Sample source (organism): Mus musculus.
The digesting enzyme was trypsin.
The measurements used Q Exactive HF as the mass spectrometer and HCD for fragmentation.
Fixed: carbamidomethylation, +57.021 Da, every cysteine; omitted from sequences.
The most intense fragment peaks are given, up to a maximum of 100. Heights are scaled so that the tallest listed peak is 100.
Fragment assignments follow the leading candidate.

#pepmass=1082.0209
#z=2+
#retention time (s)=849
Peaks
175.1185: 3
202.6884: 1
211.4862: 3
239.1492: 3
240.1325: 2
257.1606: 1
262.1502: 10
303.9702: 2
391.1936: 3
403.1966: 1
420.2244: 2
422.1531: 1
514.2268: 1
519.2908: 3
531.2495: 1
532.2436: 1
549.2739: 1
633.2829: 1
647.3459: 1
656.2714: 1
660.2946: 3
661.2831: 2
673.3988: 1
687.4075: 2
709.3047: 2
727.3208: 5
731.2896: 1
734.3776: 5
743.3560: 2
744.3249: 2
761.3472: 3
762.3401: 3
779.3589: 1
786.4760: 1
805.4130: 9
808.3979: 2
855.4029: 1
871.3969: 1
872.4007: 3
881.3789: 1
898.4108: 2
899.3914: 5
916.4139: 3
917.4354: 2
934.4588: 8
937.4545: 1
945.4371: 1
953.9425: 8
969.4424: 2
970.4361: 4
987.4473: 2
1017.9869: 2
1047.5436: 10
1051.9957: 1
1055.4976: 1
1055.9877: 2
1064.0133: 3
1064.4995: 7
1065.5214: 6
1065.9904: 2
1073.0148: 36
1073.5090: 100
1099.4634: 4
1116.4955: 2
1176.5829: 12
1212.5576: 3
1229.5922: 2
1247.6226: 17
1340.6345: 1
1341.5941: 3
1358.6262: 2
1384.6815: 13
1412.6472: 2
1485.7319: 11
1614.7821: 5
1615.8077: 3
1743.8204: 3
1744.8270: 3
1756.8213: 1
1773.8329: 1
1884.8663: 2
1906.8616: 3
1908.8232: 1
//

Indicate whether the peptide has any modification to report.
Nope.

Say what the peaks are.
y1 175.12, y2 262.15, y3 391.19, y4 519.29, y5 647.35, y6 734.38, y7 805.41, y8 934.46, y9 1047.54, y10 1176.58, y11 1247.62, y12 1384.68, y13 1485.73, y13^2+ 743.36, y14 1614.78, y15 1743.82, y15^2+ 872.40, y16 1906.86, y16^2+ 953.94, y17^2+ 1017.99, b2 257.16, b3 420.22, b4 549.27, b6 779.36, b7 916.41, b8 987.45, b9 1116.50, b10 1229.59, b11 1358.63, y8-NH3 917.44, y16-NH3^2+ 945.44, b2-H2O 239.15, b2-NH3 240.13, b3-NH3 403.20, b4-H2O 531.25, b4-NH3 532.24, b5-H2O 660.29, b5-NH3 661.28, b6-H2O 761.35, b6-NH3 762.34, b7-H2O 898.41, b7-NH3 899.39, b8-H2O 969.44, b8-NH3 970.44, b9-NH3 1099.46, b10-NH3 1212.56, b11-NH3 1341.59, b12-NH3 1412.65, b16-NH3 1884.87, parent-H2O^2+ 1073.01, parent-NH3^2+ 1073.51, YEE internal 422.15, y15 iso1 1744.83

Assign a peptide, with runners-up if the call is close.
{"QKYEETHAELEASQKESR": "99%"}

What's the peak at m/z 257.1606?
Peak m/z 257.1606 -> b2: the first 2 residues (QK), charge 1+.

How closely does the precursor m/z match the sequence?
A theoretical m/z of 1082.0193 puts the error at +1.5 ppm.